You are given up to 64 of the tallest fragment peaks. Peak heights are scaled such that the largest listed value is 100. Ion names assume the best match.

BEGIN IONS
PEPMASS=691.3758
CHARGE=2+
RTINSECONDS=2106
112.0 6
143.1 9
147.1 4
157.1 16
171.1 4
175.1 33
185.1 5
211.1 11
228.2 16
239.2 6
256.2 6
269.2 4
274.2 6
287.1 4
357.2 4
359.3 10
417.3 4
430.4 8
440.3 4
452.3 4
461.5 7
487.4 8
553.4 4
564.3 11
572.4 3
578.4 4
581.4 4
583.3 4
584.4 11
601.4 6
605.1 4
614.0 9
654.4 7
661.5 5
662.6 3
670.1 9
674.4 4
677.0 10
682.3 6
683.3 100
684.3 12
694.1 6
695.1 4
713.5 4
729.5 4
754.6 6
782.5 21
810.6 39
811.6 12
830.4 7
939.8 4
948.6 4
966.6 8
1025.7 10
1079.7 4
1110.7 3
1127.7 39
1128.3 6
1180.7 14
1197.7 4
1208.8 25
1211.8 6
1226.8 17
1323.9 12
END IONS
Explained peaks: a2 (143.1), y1-H2O (157.1), y1 (175.1), b3 (228.2), y3 (359.3), y4 (487.4), b6 (572.4), y5-NH3 (583.3), precursor-NH3++ (683.3), y6 (713.5), a8 (754.6), b8 (782.5), y7 (810.6), y7 isotope (811.6), y9 (1025.7), y11 (1211.8)
Best match: AVGESQPLLQPSR (near certain)
Mods: none
Formula: C59H100N18O20
Calculated mass: 1380.7361 Da
Bonds covered: 9 of 12
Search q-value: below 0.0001
Taxon: Toxoplasma gondii
Neutral mass: 1380.737 Da
Stretches of unproven order: A1-V2, S5-Q6, P11-S12

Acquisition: The origin of the sample is Toxoplasma gondii. The protease used was trypsin. Measurements were performed with Orbitrap Eclipse as the instrument. Fragment masses are of low resolution, good to about 0.5 m/z.